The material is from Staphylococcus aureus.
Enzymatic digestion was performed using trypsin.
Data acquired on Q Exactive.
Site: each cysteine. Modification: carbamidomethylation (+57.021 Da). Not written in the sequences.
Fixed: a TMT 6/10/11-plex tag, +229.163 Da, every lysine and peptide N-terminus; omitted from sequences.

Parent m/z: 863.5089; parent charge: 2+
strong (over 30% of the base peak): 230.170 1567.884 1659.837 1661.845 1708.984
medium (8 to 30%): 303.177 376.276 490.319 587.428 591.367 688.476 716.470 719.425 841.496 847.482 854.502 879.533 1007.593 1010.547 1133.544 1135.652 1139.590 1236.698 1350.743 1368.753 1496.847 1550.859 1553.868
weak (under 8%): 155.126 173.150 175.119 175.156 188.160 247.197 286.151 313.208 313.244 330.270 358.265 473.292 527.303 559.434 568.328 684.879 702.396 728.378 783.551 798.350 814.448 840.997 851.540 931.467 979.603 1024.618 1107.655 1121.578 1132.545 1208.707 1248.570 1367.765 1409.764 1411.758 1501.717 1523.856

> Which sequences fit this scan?
KEYQQTNK
Reliability: firm, 99%

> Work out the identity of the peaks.
230.170: cleaved tag; 716.470: b2; 587.428: b1; 376.276: y1; 1010.547: y6; 854.502: p-H2O²⁺; 1350.743: b7; 591.367: y3; 1007.593: b4; 1139.590: y7; 1135.652: b5; 490.319: y2; 879.533: b3; 719.425: y4; 847.482: y5; 1236.698: b6; 688.476: a2; 559.434: a1; 358.265: y1-H2O; 851.540: a3; 979.603: a4; 1107.655: a5; 1208.707: a6; 702.396: y4-NH3; 473.292: y2-NH3; 568.328: b5²⁺; 1121.578: y7-H2O